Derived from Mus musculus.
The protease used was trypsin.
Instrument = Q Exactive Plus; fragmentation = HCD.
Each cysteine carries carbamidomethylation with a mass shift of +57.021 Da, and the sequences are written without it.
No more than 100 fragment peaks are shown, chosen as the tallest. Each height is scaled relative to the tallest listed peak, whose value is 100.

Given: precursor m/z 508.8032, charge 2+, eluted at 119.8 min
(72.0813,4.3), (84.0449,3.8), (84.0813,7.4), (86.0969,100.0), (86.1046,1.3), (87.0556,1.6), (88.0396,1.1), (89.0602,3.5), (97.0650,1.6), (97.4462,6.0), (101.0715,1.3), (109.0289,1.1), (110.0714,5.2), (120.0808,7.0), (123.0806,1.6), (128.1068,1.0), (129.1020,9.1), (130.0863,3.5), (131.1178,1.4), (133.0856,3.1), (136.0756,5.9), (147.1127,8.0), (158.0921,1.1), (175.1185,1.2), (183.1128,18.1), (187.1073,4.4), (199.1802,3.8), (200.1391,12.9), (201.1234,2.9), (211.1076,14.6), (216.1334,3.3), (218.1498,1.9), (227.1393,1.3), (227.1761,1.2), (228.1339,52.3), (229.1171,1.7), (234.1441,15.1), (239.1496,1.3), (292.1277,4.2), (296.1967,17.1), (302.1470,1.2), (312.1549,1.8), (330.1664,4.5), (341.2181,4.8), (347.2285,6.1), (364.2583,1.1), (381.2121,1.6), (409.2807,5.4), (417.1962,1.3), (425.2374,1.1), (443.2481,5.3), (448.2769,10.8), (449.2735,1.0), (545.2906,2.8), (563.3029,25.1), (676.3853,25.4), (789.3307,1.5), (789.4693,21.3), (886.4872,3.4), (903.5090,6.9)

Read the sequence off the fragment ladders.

The precursor is at m/z 508.8032, its charge is 2+, and its neutral mass is 1015.592 Da.

Reading from the C-terminal end, the y series starts at water plus a proton (19.018):
y1 147.1127: +128.0949 = K
y2 234.1441: +87.0314 = S
y3 347.2285: +113.0844 = L/I
y4 448.2769: +101.0484 = T
y5 563.3029: +115.0260 = D
y6 676.3853: +113.0824 = L/I
y7 789.4693: +113.0840 = L/I
y8 903.5090: +114.0397 = N
Spacing between the final y ion and MH+: 113.09 = L/I

From a start of one proton (1.007), the b ions read from the N-terminal end:
b2 228.1339: +227.1266 = perhaps A + R, or L/I + N, or Q + V (order unknown)
b3 341.2181: +113.0842 = L/I

The peptide in the match is LNILDTLSK, at 1015.591 Da by calculation. The masses do not tell L from I, so that choice is not read from the ladders.

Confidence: 0.99
Peak assignments: 147.1127 (y1) | 234.1441 (y2) | 347.2285 (y3) | 448.2769 (y4) | 563.3029 (y5) | 676.3853 (y6) | 789.4693 (y7) | 903.5090 (y8) | 228.1339 (b2) | 341.2181 (b3) | 129.1020 (y1-H2O) | 130.0863 (y1-NH3) | 216.1334 (y2-H2O) | 545.2906 (y5-H2O) | 886.4872 (y8-NH3) | 211.1076 (b2-NH3) | 200.1391 (a2) | 183.1128 (internal LS-H2O) | 199.1802 (internal IL-CO) | 201.1234 (internal LS) | 227.1761 (internal IL) | 229.1171 (internal LD) | 312.1549 (internal LDT-H2O) | 330.1664 (internal LDT) | 417.1962 (internal DTLS) | 443.2481 (internal ILDT) | 84.0813 (imm K-NH3) | 86.0969 (imm L/I) | 87.0556 (imm N) | 88.0396 (imm D)